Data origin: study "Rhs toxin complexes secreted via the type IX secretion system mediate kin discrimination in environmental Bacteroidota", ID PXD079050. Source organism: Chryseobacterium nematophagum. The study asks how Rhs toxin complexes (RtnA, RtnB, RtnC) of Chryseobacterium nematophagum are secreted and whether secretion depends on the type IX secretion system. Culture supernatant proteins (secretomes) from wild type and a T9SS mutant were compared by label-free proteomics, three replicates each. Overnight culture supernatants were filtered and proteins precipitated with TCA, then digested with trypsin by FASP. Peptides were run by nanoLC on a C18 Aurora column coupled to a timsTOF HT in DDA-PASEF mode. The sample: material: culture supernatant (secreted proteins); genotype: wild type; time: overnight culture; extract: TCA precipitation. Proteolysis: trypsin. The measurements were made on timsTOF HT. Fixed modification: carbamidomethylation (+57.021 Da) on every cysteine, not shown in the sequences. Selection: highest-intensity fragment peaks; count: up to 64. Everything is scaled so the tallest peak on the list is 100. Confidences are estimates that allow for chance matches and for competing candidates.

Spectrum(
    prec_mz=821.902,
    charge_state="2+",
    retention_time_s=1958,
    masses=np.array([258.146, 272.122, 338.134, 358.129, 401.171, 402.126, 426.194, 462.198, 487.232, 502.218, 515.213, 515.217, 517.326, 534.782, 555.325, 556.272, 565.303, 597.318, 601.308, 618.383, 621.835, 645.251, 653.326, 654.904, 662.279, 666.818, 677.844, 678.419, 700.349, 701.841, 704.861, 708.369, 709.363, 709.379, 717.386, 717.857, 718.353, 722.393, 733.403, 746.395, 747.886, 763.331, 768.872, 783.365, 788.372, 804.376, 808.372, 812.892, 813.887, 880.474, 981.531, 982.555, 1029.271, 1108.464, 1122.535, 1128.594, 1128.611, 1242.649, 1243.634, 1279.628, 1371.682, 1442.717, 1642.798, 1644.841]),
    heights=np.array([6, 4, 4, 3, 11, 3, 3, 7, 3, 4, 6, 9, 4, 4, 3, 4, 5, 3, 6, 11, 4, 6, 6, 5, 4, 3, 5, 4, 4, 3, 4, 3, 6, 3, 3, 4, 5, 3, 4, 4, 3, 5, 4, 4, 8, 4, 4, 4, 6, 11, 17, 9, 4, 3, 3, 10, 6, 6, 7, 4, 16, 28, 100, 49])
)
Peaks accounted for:
m/z 517.33: y(4)
m/z 618.38: y(5) +T
m/z 733.40: y(6) +N(deam)
m/z 880.47: y(7) +F
m/z 981.53: y(8) +T
m/z 1128.59: y(9) +F
m/z 1242.65: y(10) +N
m/z 1371.68: y(11) +E
m/z 1442.72: y(12) +A
m/z 272.12: b(3) +AEA
m/z 401.17: b(4) +E
m/z 515.21: b(5) +N
m/z 662.28: b(6) +F
m/z 763.33: b(7) +T
m/z 258.15: y(2)-H2O
m/z 645.25: b(6)-NH3
m/z 1108.46: b(10)-H2O
m/z 812.89: parent-H2O 2+
m/z 1642.80: parent
m/z 462.20: internal AENF
Peptide: AEAENFTFN(deam)TIKEK
Probability correct: 0.98
Chemical formula: C73H111N17O26
Monoisotopic mass: 1641.7886 Da
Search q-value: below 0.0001
Protein: Uncharacterized protein (D1632_13200, A0A3M7L9A7)
Location: 74-87
Protein's organism: Chryseobacterium nematophagum
Order not shown by the fragments: A1-E2, I11-K14